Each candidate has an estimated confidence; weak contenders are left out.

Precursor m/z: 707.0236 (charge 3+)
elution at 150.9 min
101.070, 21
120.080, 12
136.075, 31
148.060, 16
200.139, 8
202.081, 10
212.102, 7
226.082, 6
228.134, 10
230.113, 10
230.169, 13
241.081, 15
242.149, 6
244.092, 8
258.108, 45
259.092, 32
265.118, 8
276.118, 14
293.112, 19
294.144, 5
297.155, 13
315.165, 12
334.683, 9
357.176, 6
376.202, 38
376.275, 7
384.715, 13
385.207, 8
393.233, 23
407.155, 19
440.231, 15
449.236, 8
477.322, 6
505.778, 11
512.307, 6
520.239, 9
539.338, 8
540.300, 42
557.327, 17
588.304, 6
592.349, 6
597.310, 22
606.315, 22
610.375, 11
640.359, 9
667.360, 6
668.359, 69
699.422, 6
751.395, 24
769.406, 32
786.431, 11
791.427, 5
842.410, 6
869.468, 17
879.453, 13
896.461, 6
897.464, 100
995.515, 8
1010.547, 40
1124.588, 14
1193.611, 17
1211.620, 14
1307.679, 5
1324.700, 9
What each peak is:
148.060  y1 +E
276.118  y2 +Q
393.233  b1 +[TMT6plex]-Y
540.300  b2 +F
668.359  b3 +Q
769.406  b4 +T
897.464  b5 +Q
1010.547  b6 +I
1124.588  b7 +N
1211.620  b8 +S
1324.700  b9 +L
258.108  y2-18
259.092  y2-17
751.395  b4-18
879.453  b5-18
1193.611  b8-18
1307.679  b9-17
512.307  a2
640.359  a3
869.468  a5
200.139  internal IN-28
202.081  internal NS
212.102  internal QT-18
226.082  internal EN-18
228.134  internal IN
230.113  internal QT
242.149  internal QI
244.092  internal EN
265.118  internal YE-28
293.112  internal YE
297.155  internal INS-18
315.165  internal INS
357.176  internal ENI
407.155  internal YEN
520.239  internal LYEN
101.070  imm. Q
120.080  imm. F
136.075  imm. Y
230.169  whole tag
Call: [TMT6plex]-YFQTQINSLYENIQE
ID confidence: high, 99%
Elemental formula: C93[13C]4H144N21[15N]O31
From protein: Long-chain-fatty-acid--CoA ligase (ACSL5, A0ABI7W132)
Protein's organism: Felis catus
Neutral mass: 2118.049 Da
Residues whose order the peaks leave open: Y10-I13

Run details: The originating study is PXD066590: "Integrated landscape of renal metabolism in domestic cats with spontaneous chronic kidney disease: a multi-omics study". Source organism: Felis catus. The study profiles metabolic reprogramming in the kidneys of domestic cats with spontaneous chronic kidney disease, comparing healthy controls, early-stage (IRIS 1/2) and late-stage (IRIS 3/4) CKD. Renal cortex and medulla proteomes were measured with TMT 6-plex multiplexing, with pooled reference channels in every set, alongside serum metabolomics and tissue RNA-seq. Sample conditions: material: kidney cortex. The proteins had been digested by trypsin. The instrument in this experiment was Orbitrap Fusion Lumos.